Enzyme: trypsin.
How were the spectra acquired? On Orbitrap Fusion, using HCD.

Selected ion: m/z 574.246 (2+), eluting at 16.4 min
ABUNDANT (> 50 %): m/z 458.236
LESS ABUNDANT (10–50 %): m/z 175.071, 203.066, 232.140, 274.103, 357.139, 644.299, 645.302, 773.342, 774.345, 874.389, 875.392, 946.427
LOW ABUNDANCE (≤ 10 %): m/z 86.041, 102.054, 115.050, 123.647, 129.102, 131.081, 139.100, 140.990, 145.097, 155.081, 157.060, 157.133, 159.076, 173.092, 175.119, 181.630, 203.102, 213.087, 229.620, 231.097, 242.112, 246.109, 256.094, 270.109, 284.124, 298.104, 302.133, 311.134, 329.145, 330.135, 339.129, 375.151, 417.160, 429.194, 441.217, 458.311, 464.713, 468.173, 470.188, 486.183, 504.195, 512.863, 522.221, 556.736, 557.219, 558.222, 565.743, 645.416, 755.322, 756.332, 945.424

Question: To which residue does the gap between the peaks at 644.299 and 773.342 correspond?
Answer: The distance between the peaks is 129.043, which fits the residue mass of glutamate (E), 129.043.

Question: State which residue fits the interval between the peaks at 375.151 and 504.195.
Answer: Measured gap 129.044 versus residue mass 129.043: a match to glutamate (E).

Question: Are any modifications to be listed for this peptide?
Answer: No, nothing to report.

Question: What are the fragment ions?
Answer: y1 at 175.119, y2 at 232.140, y4 at 458.236, y6 at 644.299, y7 at 773.342, y8 at 874.389, y9 at 945.424, b2 at 203.066, b3 at 274.103, b4 at 375.151, b5 at 504.195, y10-NH3^2+ at 522.221, b3-H2O at 256.094, b4-H2O at 357.139, b5-H2O at 486.183, b6-H2O at 557.219, a2 at 175.071, a3 at 246.109, internal-AT-CO at 145.097, internal-AT-H2O at 155.081, internal-AT at 173.092, internal-TE-CO at 203.102, internal-DP at 213.087, internal-TE at 231.097, internal-ADP at 284.124, internal-ATE at 302.133, internal-DATE at 417.160, imm(E) at 102.054

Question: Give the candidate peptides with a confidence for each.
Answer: SDATEADPEGR (prob. 0.99)